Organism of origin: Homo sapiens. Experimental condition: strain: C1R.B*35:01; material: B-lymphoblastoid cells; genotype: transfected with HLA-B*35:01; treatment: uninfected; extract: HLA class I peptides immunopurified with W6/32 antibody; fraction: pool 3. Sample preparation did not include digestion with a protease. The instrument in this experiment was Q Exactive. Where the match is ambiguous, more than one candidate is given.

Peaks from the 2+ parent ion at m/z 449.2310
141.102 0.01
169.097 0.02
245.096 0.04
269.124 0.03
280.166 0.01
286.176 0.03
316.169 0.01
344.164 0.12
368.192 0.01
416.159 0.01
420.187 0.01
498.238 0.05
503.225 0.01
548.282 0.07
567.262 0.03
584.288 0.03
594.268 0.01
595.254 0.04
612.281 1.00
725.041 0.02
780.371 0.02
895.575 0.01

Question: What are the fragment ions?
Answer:
141.102	int PA-CO
169.097	int PA
245.096	b2
269.124	int PGN
280.166	b3-CH4SO
286.176	y3
316.169	a3
344.164	b3
368.192	int VPGN
498.238	b5
548.282	b6-CH4SO
584.288	a6
594.268	b6-H2O
595.254	b6-NH3
612.281	b6
780.371	b8

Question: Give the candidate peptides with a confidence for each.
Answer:
  M[Oxidation]PVPGNPAV: secure

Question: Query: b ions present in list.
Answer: b2, b3, b5, b6 and b8.